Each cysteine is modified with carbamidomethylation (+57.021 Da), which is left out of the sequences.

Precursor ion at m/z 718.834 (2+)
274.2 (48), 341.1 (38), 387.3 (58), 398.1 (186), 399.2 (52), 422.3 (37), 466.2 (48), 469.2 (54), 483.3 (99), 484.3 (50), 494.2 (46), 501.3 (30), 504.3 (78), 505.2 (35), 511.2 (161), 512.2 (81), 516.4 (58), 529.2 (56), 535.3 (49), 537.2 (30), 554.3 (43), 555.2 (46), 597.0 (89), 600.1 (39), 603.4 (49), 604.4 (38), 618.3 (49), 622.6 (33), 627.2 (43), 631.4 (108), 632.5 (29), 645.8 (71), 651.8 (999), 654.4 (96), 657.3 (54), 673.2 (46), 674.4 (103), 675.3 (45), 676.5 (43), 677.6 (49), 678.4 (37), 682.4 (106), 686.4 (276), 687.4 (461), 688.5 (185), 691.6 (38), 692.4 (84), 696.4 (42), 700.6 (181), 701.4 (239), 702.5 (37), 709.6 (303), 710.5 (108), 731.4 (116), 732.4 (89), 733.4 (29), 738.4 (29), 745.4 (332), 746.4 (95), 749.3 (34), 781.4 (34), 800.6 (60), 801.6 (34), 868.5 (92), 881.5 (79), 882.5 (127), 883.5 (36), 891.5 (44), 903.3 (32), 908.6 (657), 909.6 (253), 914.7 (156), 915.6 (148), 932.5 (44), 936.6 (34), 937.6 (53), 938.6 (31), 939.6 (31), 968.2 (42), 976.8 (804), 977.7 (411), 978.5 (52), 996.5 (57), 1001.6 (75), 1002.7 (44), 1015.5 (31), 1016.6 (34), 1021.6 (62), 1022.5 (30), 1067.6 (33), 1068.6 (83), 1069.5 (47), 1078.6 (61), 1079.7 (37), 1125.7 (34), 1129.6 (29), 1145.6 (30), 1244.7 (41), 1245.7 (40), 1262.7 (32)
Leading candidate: EDNGLYNDELVR
Probability correct: 0.99
Next best: n/a
Elemental formula: C60H93N17O24
Intensity explained: 31%
Bond coverage: 11 of 11
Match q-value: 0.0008
Protein match: tRNA/rRNA methyltransferase SpoU type domain-containing protein (CHLRE_07g352300v5, A0A2K3DLD9)
Protein's organism: Chlamydomonas reinhardtii
Annotation: 274.2 = y2+, 387.3 = y3+, 516.4 = y4+, 631.4 = y5+, 745.4 = y6+, 908.6 = y7+, 1021.6 = y8+, 1078.6 = y9+, 597.0 = y10++, 654.4 = y11++, 529.2 = b5+, 692.4 = b6+, 1262.7 = b11+, 891.5 = y7-NH3+, 341.1 = b3-H2O+, 398.1 = b4-H2O+, 511.2 = b5-H2O+, 674.4 = b6-H2O+, 903.3 = b8-H2O+, 1145.6 = b10-H2O+, 1244.7 = b11-H2O+, 501.3 = a5+, 709.6 = prec-H2O++, 632.5 = y5+ isotope, 746.4 = y6+ isotope, 909.6 = y7+ isotope, 1079.7 = y9+ isotope

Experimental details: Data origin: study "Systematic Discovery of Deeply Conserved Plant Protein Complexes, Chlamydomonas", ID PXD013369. The sample was sourced from Chlamydomonas reinhardtii. The digesting enzyme was trypsin. Low-resolution MS/MS; allow 0.5 m/z on fragment masses.